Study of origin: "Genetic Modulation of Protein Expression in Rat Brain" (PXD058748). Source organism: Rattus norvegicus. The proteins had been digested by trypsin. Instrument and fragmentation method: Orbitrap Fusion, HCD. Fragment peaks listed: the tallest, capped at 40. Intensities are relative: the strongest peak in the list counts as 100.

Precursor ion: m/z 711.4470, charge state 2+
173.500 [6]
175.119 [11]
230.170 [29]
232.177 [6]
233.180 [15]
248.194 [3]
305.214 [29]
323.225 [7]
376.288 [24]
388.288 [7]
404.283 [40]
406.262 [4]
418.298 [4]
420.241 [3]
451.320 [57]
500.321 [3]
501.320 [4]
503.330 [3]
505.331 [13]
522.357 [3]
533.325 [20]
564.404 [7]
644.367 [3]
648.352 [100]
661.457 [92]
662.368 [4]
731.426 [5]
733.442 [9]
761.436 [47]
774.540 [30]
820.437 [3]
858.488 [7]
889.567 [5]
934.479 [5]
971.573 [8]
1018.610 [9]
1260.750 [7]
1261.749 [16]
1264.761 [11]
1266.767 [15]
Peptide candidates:
  [TMTpro]-VEDLPLK[TMTpro] [99%]
Modifications: a TMTpro tag on the N-terminus and a TMTpro tag on K7; Precursor error: +0.6 ppm; Backbone bonds with an ion: 6 of 6; Neutral mass: 1420.879 Da; Order not shown by the fragments: none
Labelled peaks: 648.352 [b3], 661.457 [y3], 451.320 [y1], 761.436 [b4], 404.283 [b1], 774.540 [y4], 305.214 [intact tag], 376.288 [a1], 533.325 [b2], 505.331 [a2], 733.442 [a4], 1018.610 [y6], 971.573 [b6], 564.404 [y2], 858.488 [b5], 889.567 [y5]